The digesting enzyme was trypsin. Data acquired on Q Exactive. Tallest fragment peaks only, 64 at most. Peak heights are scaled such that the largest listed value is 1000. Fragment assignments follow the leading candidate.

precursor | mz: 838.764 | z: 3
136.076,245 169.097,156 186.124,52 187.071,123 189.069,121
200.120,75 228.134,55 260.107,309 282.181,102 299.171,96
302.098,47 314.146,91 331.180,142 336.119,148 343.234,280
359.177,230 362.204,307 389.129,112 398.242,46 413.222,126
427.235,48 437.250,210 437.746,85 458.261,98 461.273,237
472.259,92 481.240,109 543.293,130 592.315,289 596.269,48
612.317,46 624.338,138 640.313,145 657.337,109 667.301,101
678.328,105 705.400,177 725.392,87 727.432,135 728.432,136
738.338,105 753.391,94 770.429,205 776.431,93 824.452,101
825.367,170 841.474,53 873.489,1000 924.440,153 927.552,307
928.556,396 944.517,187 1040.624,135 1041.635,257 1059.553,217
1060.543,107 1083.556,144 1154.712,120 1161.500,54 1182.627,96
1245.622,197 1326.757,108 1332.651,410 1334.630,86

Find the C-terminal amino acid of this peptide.
K, lysine.

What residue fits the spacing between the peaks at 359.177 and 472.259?
The gap is 113.082, which matches leucine or isoleucine (L/I), residue mass 113.084.

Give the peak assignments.
362.204 y4, 461.273 y5, 592.315 y6, 705.400 y7, 776.431 y8, 873.489 y9, 437.250 y9 2+, 944.517 y10, 1059.553 y11, 1245.622 y13, 1332.651 y14, 189.069 b2, 260.107 b3, 359.177 b4, 472.259 b5, 543.293 b6, 657.337 b7, 770.429 b8, 841.474 b9, 1083.556 b11, 1182.627 b12, 186.124 y2-H2O, 640.313 b7-NH3, 753.391 b8-NH3, 331.180 a4, 169.097 internal-AP, 187.071 internal-GE, 228.134 internal-NI, 282.181 internal-PAL, 299.171 internal-LAN, 302.098 internal-GED, 314.146 internal-AQN, 389.129 internal-SGED, 398.242 internal-VLAN, 413.222 internal-PALM

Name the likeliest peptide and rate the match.
MGAVLANIAQNVSGEDAPALMVGTGK (prob. 99%)

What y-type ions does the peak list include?
y4, y5, y6, y7, y8, y9, y10, y11, y13 and y14.